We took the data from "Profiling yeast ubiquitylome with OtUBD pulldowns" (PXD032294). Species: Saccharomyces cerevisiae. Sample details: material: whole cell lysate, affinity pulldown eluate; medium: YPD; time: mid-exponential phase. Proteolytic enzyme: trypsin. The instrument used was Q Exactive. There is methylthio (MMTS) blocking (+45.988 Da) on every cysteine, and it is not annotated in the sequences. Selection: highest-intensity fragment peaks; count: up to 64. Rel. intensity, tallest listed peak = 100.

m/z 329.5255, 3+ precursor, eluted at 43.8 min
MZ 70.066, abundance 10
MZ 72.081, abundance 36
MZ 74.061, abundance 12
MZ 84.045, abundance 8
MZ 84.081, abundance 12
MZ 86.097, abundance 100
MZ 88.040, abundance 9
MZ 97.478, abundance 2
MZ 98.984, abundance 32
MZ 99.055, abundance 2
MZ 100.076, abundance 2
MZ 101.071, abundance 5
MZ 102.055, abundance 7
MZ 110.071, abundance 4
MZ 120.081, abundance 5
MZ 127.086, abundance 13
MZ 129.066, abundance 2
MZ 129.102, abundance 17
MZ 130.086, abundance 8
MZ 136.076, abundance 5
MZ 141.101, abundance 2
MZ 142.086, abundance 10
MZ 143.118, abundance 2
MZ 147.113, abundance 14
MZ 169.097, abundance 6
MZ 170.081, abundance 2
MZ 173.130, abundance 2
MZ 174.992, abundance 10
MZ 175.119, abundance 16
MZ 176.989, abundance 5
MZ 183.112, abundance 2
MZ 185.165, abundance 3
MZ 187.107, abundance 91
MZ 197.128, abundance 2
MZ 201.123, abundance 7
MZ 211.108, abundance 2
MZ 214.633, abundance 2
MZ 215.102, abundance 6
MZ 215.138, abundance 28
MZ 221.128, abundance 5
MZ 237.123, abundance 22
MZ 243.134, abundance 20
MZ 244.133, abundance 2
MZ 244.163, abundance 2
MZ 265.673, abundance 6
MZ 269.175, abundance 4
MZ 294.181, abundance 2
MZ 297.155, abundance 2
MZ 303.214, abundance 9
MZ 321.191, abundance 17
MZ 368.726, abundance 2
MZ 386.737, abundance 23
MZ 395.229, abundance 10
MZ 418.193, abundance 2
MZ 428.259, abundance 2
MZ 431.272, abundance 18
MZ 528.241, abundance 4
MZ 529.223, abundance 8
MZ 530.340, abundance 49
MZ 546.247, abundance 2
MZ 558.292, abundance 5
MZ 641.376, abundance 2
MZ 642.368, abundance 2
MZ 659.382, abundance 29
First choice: DVLEVQKR - secure
Monoisotopic mass: 985.5556 Da
Mass error: -1.0 ppm
Backbone bonds with an ion: 6 of 7
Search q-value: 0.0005
From protein: Tyrosine--tRNA ligase, cytoplasmic (TYS1, P36421)
Organism: Saccharomyces cerevisiae
What each peak is: 86.097 = imm L/I, 187.107 = a_2, 530.340 = y_4, 72.081 = imm V, 659.382 = y_5, 215.138 = int LE-CO, 386.737 = y_6++, 243.134 = int LE, 431.272 = y_3, 321.191 = y_5-H2O++, 175.119 = y_1, 84.081 = imm K-NH3, 88.040 = a_1, 303.214 = y_2, 84.045 = imm E-H2O, 102.055 = imm E, 265.673 = y_4++, 215.102 = b_2, 101.071 = imm Q, 641.376 = y_5-H2O